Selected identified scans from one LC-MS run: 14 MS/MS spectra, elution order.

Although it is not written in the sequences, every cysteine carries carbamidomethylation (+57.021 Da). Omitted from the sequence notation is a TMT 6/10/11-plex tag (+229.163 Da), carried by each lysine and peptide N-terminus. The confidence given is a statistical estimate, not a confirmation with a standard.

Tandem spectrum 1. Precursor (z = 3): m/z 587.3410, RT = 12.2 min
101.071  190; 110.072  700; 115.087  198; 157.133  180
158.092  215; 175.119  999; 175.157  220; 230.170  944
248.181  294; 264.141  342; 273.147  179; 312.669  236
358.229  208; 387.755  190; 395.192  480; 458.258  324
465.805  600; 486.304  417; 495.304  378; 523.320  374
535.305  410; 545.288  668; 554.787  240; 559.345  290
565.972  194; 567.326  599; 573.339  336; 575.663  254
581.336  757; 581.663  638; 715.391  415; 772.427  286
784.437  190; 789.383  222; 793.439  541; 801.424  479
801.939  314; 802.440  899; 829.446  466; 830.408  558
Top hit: QLEDDKRLER (0.99)
Calculated mass: 1758.9994 Da
Explained intensity: 37%
Cleavages seen: 5 of 9
Peak assignments:
175.119,y1
573.339,y4
465.805,y5^2
523.320,y6^2
358.229,b1
830.408,b5
158.092,y1-NH3
784.437,b9-H2O^2
581.336,precursor-H2O^3
581.663,precursor-NH3^3
101.071,imm Q
230.170,tag ion

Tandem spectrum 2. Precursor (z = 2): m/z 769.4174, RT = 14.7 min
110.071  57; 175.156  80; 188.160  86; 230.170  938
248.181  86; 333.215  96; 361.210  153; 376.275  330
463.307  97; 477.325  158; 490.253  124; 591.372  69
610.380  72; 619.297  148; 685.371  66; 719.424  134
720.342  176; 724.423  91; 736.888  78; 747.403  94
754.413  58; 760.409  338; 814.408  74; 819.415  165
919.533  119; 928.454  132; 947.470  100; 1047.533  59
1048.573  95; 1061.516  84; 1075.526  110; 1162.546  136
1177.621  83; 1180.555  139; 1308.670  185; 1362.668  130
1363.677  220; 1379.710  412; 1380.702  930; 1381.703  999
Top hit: MEETVQNTK (0.99)
Calculated mass: 1536.8223 Da
Explained intensity: 45%
Cleavages seen: 8 of 8
Peak assignments:
376.275,y1
477.325,y2
591.372,y3
719.424,y4
919.533,y6
1048.573,y7
1177.621,y8
361.210,b1
490.253,b2
619.297,b3
720.342,b4
819.415,b5
947.470,b6
1061.516,b7
1162.546,b8
333.215,a1
760.409,precursor-H2O^2
230.170,tag ion

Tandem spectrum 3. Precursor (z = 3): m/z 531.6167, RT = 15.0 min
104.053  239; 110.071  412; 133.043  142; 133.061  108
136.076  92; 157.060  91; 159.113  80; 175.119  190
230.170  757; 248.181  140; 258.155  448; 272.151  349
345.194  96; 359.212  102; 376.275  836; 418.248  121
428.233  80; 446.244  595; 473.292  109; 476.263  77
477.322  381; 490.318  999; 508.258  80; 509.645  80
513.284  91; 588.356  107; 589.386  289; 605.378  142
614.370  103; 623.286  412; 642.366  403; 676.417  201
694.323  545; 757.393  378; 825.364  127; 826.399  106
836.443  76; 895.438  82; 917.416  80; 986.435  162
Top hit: ESPVDCSVNK (0.99)
Calculated mass: 1591.8282 Da
Explained intensity: 55%
Cleavages seen: 8 of 9
Peak assignments:
376.275,y1
490.318,y2
589.386,y3
676.417,y4
836.443,y5
359.212,b1
446.244,b2
642.366,b4
757.393,b5
917.416,b6
473.292,y2-NH3
428.233,b2-H2O
986.435,b7-H2O
418.248,a2
614.370,a4
133.043,imm C(cam)
230.170,tag ion

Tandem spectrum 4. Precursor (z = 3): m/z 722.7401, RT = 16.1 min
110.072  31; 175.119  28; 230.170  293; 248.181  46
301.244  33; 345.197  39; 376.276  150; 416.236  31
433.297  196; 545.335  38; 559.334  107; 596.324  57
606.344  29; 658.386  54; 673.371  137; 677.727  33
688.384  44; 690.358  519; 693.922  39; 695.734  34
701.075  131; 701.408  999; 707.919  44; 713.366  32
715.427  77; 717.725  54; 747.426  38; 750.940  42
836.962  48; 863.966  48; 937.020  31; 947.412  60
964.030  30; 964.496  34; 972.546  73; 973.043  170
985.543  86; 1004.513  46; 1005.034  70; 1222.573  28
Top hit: GLSADSKPTVNM[+15.9949]DK (0.90)
Calculated mass: 2165.1971 Da
Explained intensity: 48%
Cleavages seen: 5 of 13
Peak assignments:
376.276,y1
747.426,y9^2
673.371,b5
559.334,b7^2
658.386,b9^2
707.919,b10^2
688.384,y4-CH4SO
715.427,y9-CH4SO^2
701.408,precursor-CH4SO^3
230.170,tag ion

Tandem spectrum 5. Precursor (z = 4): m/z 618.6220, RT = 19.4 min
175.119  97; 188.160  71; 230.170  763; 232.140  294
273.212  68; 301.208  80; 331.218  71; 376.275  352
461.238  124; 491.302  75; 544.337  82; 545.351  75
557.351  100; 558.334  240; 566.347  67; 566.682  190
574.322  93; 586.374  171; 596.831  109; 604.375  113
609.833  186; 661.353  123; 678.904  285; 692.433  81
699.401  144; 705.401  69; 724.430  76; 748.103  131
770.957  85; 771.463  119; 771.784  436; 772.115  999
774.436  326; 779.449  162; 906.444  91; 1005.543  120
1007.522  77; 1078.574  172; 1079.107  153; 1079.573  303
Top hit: ACISPKPQKPWDK (0.99)
Calculated mass: 2470.4542 Da
Explained intensity: 42%
Cleavages seen: 9 of 12
Peak assignments:
376.275,y1
491.302,y2
774.436,y4
566.347,y5^2
678.904,y7^2
604.375,y9^3
724.430,y12^3
301.208,b1
461.238,b2
574.322,b3
661.353,b4
558.334,b6^2
566.682,b9^3
699.401,b12^3
273.212,a1
230.170,tag ion

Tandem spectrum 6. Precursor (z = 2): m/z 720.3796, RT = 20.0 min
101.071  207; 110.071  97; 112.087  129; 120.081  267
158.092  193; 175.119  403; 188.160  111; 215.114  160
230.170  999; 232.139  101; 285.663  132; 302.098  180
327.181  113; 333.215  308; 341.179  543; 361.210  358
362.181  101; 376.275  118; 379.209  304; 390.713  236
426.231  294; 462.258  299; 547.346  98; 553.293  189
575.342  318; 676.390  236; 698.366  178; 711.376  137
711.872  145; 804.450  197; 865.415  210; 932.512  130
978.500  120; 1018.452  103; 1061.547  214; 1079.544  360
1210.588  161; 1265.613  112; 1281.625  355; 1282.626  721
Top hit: MTITQQEFGR (0.99)
Calculated mass: 1438.7441 Da
Explained intensity: 62%
Cleavages seen: 9 of 9
Peak assignments:
175.119,y1
232.139,y2
379.209,y3
865.415,y7
978.500,y8
1079.544,y9
361.210,b1
462.258,b2
575.342,b3
676.390,b4
804.450,b5
932.512,b6
1061.547,b7
158.092,y1-NH3
215.114,y2-NH3
362.181,y3-NH3
333.215,a1
547.346,a3
711.376,precursor-H2O^2
711.872,precursor-NH3^2
101.071,imm Q
112.087,imm R-NH3
120.081,imm F
230.170,tag ion

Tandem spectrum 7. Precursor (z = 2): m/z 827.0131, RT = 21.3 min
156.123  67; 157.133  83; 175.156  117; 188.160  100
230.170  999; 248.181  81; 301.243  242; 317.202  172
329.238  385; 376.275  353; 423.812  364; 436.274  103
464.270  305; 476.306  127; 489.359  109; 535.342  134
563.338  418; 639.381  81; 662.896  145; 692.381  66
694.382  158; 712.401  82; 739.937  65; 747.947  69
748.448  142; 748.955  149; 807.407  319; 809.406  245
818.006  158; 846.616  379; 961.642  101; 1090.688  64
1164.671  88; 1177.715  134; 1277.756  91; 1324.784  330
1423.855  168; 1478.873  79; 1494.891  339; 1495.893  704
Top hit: VFSEDKLK (0.99)
Calculated mass: 1652.0117 Da
Explained intensity: 57%
Cleavages seen: 7 of 7
Peak assignments:
376.275,y1
489.359,y2
846.616,y3
961.642,y4
1090.688,y5
1177.715,y6
1324.784,y7
662.896,y7^2
329.238,b1
476.306,b2
563.338,b3
692.381,b4
807.407,b5
1164.671,b6
1277.756,b7
639.381,b7^2
301.243,a1
535.342,a3
818.006,precursor-H2O^2
230.170,tag ion

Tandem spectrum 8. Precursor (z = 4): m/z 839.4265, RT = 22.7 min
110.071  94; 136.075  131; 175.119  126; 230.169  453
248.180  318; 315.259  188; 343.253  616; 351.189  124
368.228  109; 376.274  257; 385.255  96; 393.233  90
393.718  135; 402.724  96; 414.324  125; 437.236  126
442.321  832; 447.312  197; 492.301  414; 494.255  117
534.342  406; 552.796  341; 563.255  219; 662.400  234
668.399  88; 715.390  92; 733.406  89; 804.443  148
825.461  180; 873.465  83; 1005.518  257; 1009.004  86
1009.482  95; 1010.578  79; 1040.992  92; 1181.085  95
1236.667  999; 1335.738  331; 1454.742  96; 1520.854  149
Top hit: YVPGSASNVVAPVGGHDPYTGM[+15.9949]GAYQSAK (0.90)
Calculated mass: 3353.6756 Da
Explained intensity: 41%
Cleavages seen: 11 of 28
Peak assignments:
376.274,y1
447.312,y2
534.342,y3
662.400,y4
825.461,y5
1040.992,y18^2
393.233,b1
492.301,b2
733.406,b5
804.443,b6
1005.518,b8
1454.742,y12-CH4SO
1009.004,y18-CH4SO^2
715.390,b5-H2O
873.465,b7-H2O
563.255,internal PVGGHD
110.071,imm H
136.075,imm Y
230.169,tag ion
Probably mixed in: IVPAQTGNPSVPIR (2+), giving y1 175.119, y3 385.255, b2 442.321, b8 1010.578, y12 1236.667, y13 1335.738

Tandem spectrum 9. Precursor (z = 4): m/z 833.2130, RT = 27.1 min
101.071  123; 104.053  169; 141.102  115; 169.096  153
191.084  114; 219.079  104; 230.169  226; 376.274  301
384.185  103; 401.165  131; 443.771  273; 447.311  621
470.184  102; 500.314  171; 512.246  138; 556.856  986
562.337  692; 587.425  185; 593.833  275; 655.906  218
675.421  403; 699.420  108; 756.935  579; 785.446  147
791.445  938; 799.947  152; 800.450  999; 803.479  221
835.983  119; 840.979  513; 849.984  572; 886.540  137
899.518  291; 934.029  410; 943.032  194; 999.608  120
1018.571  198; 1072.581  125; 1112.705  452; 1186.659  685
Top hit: KPSDLLPTSDSVVSMQPASQQIDAK (0.99)
Calculated mass: 3328.8157 Da
Explained intensity: 95%
Cleavages seen: 18 of 24
Peak assignments:
376.274,y1
447.311,y2
562.337,y3
675.421,y4
803.479,y5
1018.571,y7
1186.659,y9
593.833,y9^2
587.425,b1
886.540,b4
443.771,b4^2
500.314,b5^2
1112.705,b6
556.856,b6^2
655.906,b8^2
699.420,b9^2
756.935,b10^2
800.450,b11^2
849.984,b12^2
899.518,b13^2
943.032,b14^2
1072.581,b16^2
791.445,b11-H2O^2
840.979,b12-H2O^2
934.029,b14-H2O^2
141.102,internal PA-CO
169.096,internal PA
191.084,internal SM-CO
219.079,internal SM
384.185,internal QPAS
401.165,internal PTSD
512.246,internal PASQQ
101.071,imm Q
104.053,imm M
230.169,tag ion

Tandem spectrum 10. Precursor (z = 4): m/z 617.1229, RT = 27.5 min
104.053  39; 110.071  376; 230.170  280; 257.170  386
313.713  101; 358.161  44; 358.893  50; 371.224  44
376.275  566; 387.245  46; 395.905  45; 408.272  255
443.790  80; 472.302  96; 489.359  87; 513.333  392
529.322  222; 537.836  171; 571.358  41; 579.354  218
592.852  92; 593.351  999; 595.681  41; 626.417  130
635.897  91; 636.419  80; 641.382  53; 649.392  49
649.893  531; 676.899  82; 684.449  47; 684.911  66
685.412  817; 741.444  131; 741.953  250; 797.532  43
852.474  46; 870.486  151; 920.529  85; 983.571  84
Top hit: KLDAGNQLALIEDLHK (0.99)
Calculated mass: 2464.4622 Da
Explained intensity: 84%
Cleavages seen: 13 of 15
Peak assignments:
376.275,y1
513.333,y2
257.170,y2^2
626.417,y3
313.713,y3^2
741.444,y4
371.224,y4^2
870.486,y5
983.571,y6
408.272,b3^2
443.790,b4^2
472.302,b5^2
529.322,b6^2
593.351,b7^2
649.893,b8^2
685.412,b9^2
741.953,b10^2
920.529,b13^2
852.474,y5-H2O
797.532,b3-H2O
641.382,b8-NH3^2
676.899,b9-NH3^2
358.161,internal IED
110.071,imm H
230.170,tag ion

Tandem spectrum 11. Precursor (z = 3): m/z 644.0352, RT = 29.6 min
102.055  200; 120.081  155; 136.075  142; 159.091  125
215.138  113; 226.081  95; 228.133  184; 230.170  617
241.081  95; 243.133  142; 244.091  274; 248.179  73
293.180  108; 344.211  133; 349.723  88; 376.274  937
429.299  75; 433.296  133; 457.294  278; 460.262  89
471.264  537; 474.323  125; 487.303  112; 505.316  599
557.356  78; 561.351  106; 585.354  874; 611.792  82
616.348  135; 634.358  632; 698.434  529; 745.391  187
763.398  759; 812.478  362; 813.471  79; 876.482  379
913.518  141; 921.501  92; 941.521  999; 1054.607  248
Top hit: NLQLNELLEEEK (0.99)
Calculated mass: 1929.0825 Da
Explained intensity: 80%
Cleavages seen: 11 of 11
Peak assignments:
376.274,y1
505.316,y2
634.358,y3
763.398,y4
876.482,y5
344.211,b1
457.294,b2
585.354,b3
698.434,b4
812.478,b5
941.521,b6
1054.607,b7
487.303,y2-H2O
616.348,y3-H2O
745.391,y4-H2O
429.299,a2
557.356,a3
215.138,internal EL-CO
226.081,internal NE-H2O
228.133,internal LN
243.133,internal EL
244.091,internal NE
102.055,imm E
230.170,tag ion

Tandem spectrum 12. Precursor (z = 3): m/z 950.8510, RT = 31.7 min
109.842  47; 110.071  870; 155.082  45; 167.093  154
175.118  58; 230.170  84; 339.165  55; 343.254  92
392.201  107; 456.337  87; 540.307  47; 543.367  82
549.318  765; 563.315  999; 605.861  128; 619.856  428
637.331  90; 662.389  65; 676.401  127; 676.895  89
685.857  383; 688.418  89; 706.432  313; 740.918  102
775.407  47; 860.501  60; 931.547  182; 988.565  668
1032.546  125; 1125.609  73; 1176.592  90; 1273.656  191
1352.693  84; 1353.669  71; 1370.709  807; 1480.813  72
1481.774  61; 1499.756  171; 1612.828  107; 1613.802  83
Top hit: LLSYPGAGHLIEPPGSPLCSISSLR (0.99)
Calculated mass: 2849.5312 Da
Explained intensity: 81%
Cleavages seen: 16 of 24
Peak assignments:
175.118,y1
662.389,y6
1032.546,y9
1176.592,y11
1273.656,y12
637.331,y12^2
1370.709,y13
685.857,y13^2
1499.756,y14
1612.828,y15
343.254,b1
456.337,b2
543.367,b3
706.432,b4
860.501,b6
931.547,b7
988.565,b8
1125.609,b9
563.315,b9^2
619.856,b10^2
676.401,b11^2
1480.813,b12
740.918,b12^2
1352.693,y13-H2O
1353.669,y13-NH3
688.418,b4-H2O
155.082,internal PG
339.165,internal PPGS
110.071,imm H
230.170,tag ion

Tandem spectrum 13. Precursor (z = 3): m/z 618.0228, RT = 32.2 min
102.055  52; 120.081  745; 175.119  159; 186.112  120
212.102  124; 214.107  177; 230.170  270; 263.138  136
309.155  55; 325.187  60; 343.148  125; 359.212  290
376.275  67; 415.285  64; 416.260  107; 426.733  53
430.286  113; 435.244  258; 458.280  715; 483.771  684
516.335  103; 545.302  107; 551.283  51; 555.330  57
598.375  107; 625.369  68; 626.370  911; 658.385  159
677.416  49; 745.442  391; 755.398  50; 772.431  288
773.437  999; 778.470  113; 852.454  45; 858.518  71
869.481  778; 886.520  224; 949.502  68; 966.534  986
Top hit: EVPAFLPPNLEQLR (0.99)
Calculated mass: 1851.0457 Da
Explained intensity: 89%
Cleavages seen: 12 of 13
Peak assignments:
175.119,y1
416.260,y3
545.302,y4
658.385,y5
772.431,y6
869.481,y7
435.244,y7^2
966.534,y8
483.771,y8^2
359.212,b1
458.280,b2
555.330,b3
626.370,b4
773.437,b5
886.520,b6
755.398,y6-NH3
852.454,y7-NH3
426.733,y7-NH3^2
949.502,y8-NH3
430.286,a2
598.375,a4
745.442,a5
212.102,internal PN
309.155,internal PPN
325.187,internal PNL
551.283,internal PPNLE
102.055,imm E
120.081,imm F
230.170,tag ion

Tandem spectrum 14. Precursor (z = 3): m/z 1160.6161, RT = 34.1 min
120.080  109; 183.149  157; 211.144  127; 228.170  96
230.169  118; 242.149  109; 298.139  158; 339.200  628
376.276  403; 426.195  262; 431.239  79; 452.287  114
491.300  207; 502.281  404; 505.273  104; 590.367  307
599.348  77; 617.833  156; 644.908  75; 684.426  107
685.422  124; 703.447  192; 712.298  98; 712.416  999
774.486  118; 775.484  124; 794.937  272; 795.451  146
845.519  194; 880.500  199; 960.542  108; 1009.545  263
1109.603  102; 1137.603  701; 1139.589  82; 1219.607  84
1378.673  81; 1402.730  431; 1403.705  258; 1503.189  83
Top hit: NSAPLPAEQPLQLFVENPSEEDAAIVDK (0.99)
Calculated mass: 3478.8237 Da
Explained intensity: 78%
Cleavages seen: 14 of 27
Peak assignments:
376.276,y1
491.300,y2
590.367,y3
703.447,y4
774.486,y5
845.519,y6
960.542,y7
1402.730,y11
431.239,b2
502.281,b3
712.416,b5
880.500,b7
1009.545,b8
1137.603,b9
1109.603,a9
183.149,internal PL-CO
211.144,internal PL
242.149,internal LQ
298.139,internal PAE
339.200,internal QPL
426.195,internal PAEQ
452.287,internal PLQL
599.348,internal PLQLF
120.080,imm F
230.169,tag ion

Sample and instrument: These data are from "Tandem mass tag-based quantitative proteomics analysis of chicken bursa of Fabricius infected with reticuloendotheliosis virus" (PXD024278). The sample was sourced from Gallus gallus. Sample conditions: strain: specific-pathogen-free chicken; material: bursa of Fabricius; fraction: 5. Protein cleavage by trypsin. Acquired on Q Exactive Plus with HCD.